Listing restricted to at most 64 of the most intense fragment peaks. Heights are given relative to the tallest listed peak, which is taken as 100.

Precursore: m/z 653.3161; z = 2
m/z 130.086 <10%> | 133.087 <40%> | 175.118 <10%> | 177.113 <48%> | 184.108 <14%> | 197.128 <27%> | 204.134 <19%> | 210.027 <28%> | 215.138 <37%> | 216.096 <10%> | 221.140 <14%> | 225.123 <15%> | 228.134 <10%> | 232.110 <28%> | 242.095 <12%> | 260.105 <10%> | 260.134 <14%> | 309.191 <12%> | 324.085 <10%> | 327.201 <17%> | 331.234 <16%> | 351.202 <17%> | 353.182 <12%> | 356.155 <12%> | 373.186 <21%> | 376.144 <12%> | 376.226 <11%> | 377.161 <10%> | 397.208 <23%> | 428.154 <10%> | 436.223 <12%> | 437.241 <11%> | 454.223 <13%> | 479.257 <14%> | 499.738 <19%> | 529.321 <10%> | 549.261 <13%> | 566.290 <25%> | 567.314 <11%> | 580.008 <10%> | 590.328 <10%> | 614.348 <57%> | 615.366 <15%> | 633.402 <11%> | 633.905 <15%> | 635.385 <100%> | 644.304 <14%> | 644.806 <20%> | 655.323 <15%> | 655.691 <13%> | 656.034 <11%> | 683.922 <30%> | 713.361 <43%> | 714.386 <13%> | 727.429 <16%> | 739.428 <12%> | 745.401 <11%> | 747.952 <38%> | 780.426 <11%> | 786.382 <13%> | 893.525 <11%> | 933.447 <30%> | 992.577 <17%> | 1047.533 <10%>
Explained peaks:
y1-NH3: 130.086
y2: 204.134
a2: 232.110
b2-H2O: 242.095
b2: 260.105
y3: 351.202
b3: 373.186
y4: 479.257
y5-NH3: 549.261
y5: 566.290
prec-H2O^2: 644.304
prec-NH3^2: 644.806
y6: 713.361
y8: 933.447
Rank 1: QMLGYFSQFGK
Match probability: 0.99
Chemical formula: C61H88N14O16S
Error: -3.6 ppm
Explained intensity: 23%
Bond coverage: 7 of 10
Protein match: Uncharacterized protein (CHLRE_08g368500v5, A8J450)
Residues: 39-49
Protein's organism: Chlamydomonas reinhardtii
Neutral mass: 1304.618 Da
Stretches of unproven order: Q1-M2, G4-Y5, G10-K11

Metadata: The sample material stems from Chlamydomonas reinhardtii. Sample details: strain: CC-503 cw92 mt+; material: cells; extract: nuclear proteins; medium: TAP medium; time: 24 h. Digestion of the proteins employed trypsin. Instrument: maXis.